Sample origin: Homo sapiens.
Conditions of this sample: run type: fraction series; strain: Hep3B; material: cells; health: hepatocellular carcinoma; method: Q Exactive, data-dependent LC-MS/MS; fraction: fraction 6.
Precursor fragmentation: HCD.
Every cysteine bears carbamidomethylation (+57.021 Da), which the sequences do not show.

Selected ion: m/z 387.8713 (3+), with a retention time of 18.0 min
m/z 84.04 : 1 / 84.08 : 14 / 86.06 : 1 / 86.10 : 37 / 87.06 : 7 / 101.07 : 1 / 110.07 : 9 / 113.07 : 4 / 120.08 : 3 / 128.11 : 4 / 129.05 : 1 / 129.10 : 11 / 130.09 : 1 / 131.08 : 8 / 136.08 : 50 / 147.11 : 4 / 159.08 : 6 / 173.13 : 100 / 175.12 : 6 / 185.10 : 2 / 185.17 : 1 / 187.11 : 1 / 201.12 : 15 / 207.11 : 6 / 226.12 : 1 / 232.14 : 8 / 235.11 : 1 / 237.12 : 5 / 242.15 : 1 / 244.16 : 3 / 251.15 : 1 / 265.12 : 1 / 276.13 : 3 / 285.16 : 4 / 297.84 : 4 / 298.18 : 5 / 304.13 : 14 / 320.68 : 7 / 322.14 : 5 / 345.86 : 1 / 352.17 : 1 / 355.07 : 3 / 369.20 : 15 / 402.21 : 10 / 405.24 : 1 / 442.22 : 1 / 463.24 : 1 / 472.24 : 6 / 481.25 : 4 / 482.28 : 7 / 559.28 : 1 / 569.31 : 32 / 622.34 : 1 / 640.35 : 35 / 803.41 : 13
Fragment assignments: {"175.12": "y1", "232.14": "y2", "369.20": "y3", "185.10": "y3^2", "482.28": "y4", "569.31": "y5", "285.16": "y5^2", "640.35": "y6", "320.68": "y6^2", "803.41": "y7", "402.21": "y7^2", "481.25": "y9^2", "201.12": "b2", "352.17": "y3-NH3", "622.34": "y6-H2O", "472.24": "y9-H2O^2", "173.13": "a2", "131.08": "int GT-CO", "159.08": "int GT", "207.11": "int YA-CO", "235.11": "int YA", "237.12": "int TY-CO", "251.15": "int LH", "265.12": "int TY", "304.13": "int GTY-H2O", "322.14": "int GTY", "86.10": "imm. L/I", "110.07": "imm. H", "136.08": "imm. Y"}
Best candidate: SLGTYASLHGR
Match probability: 0.99
PTMs: none; Chemical formula: C50H80N16O16; Calculated monoisotopic mass: 1160.5938 Da; Matched intensity: 84%; Source protein: LIM domain and actin-binding protein 1 (LIMA1, Q9UHB6); Location: 425-435; Organism: Homo sapiens; Residues whose order the peaks leave open: S1-L2, G3-T4